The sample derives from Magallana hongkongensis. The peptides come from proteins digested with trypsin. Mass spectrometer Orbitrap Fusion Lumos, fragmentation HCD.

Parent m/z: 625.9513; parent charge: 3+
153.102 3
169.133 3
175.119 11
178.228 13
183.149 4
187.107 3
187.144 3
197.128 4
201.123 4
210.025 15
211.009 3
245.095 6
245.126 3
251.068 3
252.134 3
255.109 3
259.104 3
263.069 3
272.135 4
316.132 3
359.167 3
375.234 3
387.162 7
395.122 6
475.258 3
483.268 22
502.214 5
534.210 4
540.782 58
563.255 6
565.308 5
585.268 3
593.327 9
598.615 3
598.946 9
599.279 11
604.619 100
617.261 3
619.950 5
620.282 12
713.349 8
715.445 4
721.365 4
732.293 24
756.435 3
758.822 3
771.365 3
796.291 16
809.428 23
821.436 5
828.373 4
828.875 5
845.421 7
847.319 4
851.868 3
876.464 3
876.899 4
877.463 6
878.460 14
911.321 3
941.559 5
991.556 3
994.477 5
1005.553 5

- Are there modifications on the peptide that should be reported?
  Yes. To report: oxidation on M4.

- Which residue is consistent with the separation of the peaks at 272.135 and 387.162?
  The match is aspartate (D): gap 115.027, residue mass 115.027.

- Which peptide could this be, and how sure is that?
  RDDM[Oxidation]FDDRPFGFVSR
Chance of being right: 0.99

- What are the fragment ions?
  175.119 is y1, 245.126 is y2-17, 255.109 is b2-17, 272.135 is b2, 359.167 is a3, 387.162 is b3, 483.268 is y8^2, 534.210 is b8^2, 540.782 is y9^2, 565.308 is y5, 604.619 is parent-64^3, 619.950 is parent-18^3, 620.282 is parent-17^3, 732.293 is b6-64, 796.291 is b6, 809.428 is y7, 847.319 is b7-64, 851.868 is y14-17^2, 911.321 is b7

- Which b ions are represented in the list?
  b2, b3, b6, b7 and b8.

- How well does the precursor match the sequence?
  With a calculated m/z of 625.9529, the error comes to -2.6 ppm.

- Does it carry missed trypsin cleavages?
  The count is 1, after R1.

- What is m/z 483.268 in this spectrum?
  That peak, m/z 483.268, is y8^2: the last 8 residues (RPFGFVSR), charge 2+.